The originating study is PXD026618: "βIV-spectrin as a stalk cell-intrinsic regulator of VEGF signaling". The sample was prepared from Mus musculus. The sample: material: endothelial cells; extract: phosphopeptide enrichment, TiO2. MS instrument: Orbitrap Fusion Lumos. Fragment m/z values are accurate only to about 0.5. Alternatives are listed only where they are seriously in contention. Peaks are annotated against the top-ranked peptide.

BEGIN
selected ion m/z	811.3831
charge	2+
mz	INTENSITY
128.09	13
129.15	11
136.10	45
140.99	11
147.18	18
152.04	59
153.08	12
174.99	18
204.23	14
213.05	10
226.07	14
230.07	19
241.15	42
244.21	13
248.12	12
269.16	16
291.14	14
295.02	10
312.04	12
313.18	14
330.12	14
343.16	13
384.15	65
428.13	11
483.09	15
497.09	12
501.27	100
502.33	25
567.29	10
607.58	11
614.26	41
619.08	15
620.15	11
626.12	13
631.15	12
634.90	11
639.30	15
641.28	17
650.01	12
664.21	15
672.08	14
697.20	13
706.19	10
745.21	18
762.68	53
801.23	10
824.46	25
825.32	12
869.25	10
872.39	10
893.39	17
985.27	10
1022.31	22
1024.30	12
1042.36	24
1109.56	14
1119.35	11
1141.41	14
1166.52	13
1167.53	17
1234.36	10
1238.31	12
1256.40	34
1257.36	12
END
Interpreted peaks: 174.99 = y1, 230.07 = b3, 330.12 = a4, 501.27 = y4, 614.26 = y5, 631.15 = b7, 762.68 = precursor-H3PO4++, 824.46 = y7, 825.32 = y7 M+1, 893.39 = y8-H3PO4, 1109.56 = y10-H3PO4, 1166.52 = y11-H3PO4
Interpretation: AASQGSES[Phospho]PLLPTQR
Est. probability: 98%
Elemental formula: C64H109N20O27P
Precursor error: +0.5 ppm
Share of listed intensity explained: 28%
From protein: SH3 and PX domain-containing protein 2A (Sh3pxd2a, O89032)
Position in protein: 1027-1041
Residues whose order the peaks leave open: A1-S3, Q4-E7, P9-L10, P12-Q14